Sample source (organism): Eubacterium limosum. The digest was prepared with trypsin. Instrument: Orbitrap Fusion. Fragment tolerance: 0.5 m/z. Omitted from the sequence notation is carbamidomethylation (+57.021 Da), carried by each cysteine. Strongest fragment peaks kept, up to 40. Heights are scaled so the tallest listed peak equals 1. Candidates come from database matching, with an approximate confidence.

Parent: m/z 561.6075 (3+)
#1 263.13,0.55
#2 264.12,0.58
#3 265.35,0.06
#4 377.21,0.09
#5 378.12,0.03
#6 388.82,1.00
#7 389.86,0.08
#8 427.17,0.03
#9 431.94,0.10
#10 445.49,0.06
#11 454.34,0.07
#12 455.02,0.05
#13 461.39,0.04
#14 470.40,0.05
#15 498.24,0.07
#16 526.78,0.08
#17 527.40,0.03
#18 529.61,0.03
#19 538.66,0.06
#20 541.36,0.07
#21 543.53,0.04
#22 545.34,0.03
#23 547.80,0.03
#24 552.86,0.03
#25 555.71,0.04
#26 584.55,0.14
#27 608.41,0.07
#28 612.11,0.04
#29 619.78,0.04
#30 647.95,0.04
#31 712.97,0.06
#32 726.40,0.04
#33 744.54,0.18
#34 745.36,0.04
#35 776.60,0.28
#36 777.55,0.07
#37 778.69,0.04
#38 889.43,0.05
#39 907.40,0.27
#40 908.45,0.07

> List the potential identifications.
EEWADLYPAFAATAK
Match confidence: 0.99

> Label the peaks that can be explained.
388.82 y8++
427.17 b3-H2O+
454.34 b7++
461.39 y5+
470.40 y9++
498.24 b4-H2O+
584.55 y11++
608.41 y6+
712.97 y13++
726.40 b6-H2O+
744.54 b6+
745.36 b6+ M+1
776.60 y8+
889.43 b7-H2O+
907.40 b7+
908.45 b7+ M+1

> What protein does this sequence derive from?
Rubrerythrin family protein (B2M23_00375, A0AAC9QQV6), residues 102 to 116.

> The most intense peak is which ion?
For m/z 388.82, the assignment is y8++: the last 8 residues (PAFAATAK), charge 2+.

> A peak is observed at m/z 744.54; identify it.
Peak m/z 744.54 -> b6+: the first 6 residues (EEWADL), charge 1+.

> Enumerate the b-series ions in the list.
b6 and b7.